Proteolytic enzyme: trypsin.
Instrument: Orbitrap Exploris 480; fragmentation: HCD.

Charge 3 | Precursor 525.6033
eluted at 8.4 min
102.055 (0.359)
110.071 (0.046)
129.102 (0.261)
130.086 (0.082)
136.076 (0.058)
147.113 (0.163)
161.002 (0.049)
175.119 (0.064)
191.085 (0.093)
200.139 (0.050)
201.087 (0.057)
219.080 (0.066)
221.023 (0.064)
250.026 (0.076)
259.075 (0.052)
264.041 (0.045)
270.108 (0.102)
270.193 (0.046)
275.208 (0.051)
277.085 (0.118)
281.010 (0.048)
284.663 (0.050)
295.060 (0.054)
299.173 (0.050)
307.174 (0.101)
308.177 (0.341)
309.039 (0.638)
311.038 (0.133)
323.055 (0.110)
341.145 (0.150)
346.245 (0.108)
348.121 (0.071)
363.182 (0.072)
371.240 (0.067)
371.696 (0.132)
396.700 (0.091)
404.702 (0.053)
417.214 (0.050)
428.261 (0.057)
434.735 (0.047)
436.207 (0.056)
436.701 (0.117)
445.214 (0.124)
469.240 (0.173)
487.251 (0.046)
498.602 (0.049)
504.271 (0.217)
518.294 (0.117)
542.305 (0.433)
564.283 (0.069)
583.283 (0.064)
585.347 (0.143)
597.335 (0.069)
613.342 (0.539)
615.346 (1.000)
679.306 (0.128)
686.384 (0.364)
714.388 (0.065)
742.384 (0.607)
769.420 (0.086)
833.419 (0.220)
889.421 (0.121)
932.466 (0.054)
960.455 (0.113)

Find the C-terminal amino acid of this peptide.
K (lysine).

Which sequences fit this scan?
RLTGNAEM(ox)APGDAKK
Probability: 99%

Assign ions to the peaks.
y1 147.113 | y2 275.208 | y3 346.245 | y5 518.294 | y6 615.346 | y6++ 308.177 | y7 686.384 | y8 833.419 | y8++ 417.214 | b2 270.193 | b3 371.240 | b4 428.261 | b5 542.305 | b6 613.342 | b6++ 307.174 | b7 742.384 | b7++ 371.696 | b8 889.421 | b8++ 445.214 | b9 960.455 | y1-H2O 129.102 | y1-NH3 130.086 | y6-H2O 597.335 | y6-H2O++ 299.173 | y8-CH4SO 769.420 | b7-NH3++ 363.182 | b8-H2O++ 436.207 | b8-NH3++ 436.701 | a6 585.347 | a7 714.388 | a9 932.466 | prec-CH4SO+++ 504.271 | int. M(ox)A-CO 191.085 | int. AK 200.139 | int. AE 201.087 | int. M(ox)A 219.080 | int. EM(ox)-H2O 259.075 | int. PGD 270.108 | int. EM(ox) 277.085 | int. APGD 341.145 | int. AEM(ox) 348.121 | int. PGDAK 469.240 | imm(E) 102.055

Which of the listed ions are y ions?
y1, y2, y3, y5, y6, y7 and y8.

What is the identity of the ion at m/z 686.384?
You are looking at y7 at m/z 686.384, which corresponds to the last 7 residues (APGDAKK), charge 1+.

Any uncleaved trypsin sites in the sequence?
The number of missed sites is 2: after R1 and K14.

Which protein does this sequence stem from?
Large ribosomal subunit protein bL35 (rpmI, A0A2A2UGL2, Streptomyces albidoflavus), residues 43 to 57.